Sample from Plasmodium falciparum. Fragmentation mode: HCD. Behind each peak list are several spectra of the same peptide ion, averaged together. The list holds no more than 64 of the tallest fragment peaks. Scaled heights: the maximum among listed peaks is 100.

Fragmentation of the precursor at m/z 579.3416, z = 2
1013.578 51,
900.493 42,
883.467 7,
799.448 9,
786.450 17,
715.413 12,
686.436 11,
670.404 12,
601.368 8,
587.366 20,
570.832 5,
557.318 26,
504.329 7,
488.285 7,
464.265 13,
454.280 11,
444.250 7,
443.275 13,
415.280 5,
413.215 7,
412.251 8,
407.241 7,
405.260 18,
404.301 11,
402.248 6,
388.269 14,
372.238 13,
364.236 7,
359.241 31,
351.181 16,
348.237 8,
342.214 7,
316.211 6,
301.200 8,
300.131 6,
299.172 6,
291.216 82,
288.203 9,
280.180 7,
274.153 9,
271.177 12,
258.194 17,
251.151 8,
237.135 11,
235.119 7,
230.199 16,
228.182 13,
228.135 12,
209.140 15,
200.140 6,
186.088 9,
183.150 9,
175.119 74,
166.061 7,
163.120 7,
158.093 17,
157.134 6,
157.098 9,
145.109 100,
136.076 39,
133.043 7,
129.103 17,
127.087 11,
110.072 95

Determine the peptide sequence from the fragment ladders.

In neutral form, the 2+ precursor at m/z 579.3416 has a mass of 1156.669 Da.

y series, reading in from the C-terminus, initial value water plus a proton (19.018):
y1 175.119: +156.101 = R
y2 288.203: +113.084 = L/I
y3 359.241: +71.038 = A
y4 488.285: +129.044 = E
y5 601.368: +113.083 = L/I
y6 715.413: +114.045 = N
y7 786.450: +71.037 = A
y8 900.493: +114.043 = N
Taking the last y ion from MH+ leaves 257.18 = L/I with the terminal +144.10

b series, reading in from the N-terminus, initial value a proton (1.007):
b1 258.194: +257.187 = L/I with the terminal +144.10
b2 372.238: +114.044 = N
b3 443.275: +71.037 = A
b4 557.318: +114.043 = N
b5 670.404: +113.086 = L/I
b6 799.448: +129.044 = E
From the last b ion to the whole peptide (MH+, less water): 340.22 = a gap that this step does not resolve

The peptide assignment is (+144.10)-LNANLEALR, for which the calculated mass is 1156.669 Da. These steps cannot tell L from I.

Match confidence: near certain, 99%
Annotated peaks:
* 145.11 = intact tag
* 158.09 = y1-NH3
* 175.12 = y1
* 230.20 = a1
* 258.19 = b1
* 271.18 = y2-NH3
* 288.20 = y2
* 299.17 = internal ANL
* 300.13 = internal NAN
* 342.21 = y3-NH3
* 359.24 = y3
* 372.24 = b2
* 413.22 = internal NANL
* 415.28 = a3
* 443.28 = b3
* 488.29 = y4
* 557.32 = b4
* 570.83 = prec-NH3++
* 601.37 = y5
* 670.40 = b5
* 715.41 = y6
* 786.45 = y7
* 799.45 = b6
* 883.47 = y8-NH3
* 900.49 = y8